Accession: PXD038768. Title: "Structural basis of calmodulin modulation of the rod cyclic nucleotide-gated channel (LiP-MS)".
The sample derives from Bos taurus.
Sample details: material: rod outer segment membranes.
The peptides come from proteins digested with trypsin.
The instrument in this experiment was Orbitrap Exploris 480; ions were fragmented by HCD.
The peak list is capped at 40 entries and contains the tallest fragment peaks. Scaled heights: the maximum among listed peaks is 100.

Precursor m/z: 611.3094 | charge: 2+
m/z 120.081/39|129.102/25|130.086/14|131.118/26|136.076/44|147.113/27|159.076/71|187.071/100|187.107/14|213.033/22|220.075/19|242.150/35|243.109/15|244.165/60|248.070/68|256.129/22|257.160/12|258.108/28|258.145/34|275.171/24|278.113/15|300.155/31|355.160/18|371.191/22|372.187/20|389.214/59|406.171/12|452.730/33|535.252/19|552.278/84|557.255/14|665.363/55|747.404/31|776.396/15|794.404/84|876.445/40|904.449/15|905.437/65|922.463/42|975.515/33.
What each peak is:
129.10	y1-H2O
130.09	y1-NH3
136.08	imm. Y
147.11	y1
159.08	a2
187.07	b2
242.15	internal-LQ
243.11	internal-NQ
257.16	y2-H2O
258.11	internal-QE
258.15	y2-NH3
275.17	y2
278.11	internal-YN
300.16	b3
371.19	internal-LQE
372.19	y3-NH3
389.21	y3
406.17	internal-YNQ
452.73	y7-H2O 2+
535.25	y4-NH3
552.28	y4
557.26	b5
665.36	y5
776.40	y6-H2O
794.40	y6
904.45	y7-H2O
905.44	y7-NH3
922.46	y7
Proposed peptide: DALQEIYNQK - 99%
Modifications: none; Cleavages seen: 8 of 9; Source protein: 1-acylglycerol-3-phosphate O-acyltransferase 3 (AGPAT3, G5E5P6); Precursor neutral mass: 1220.604 Da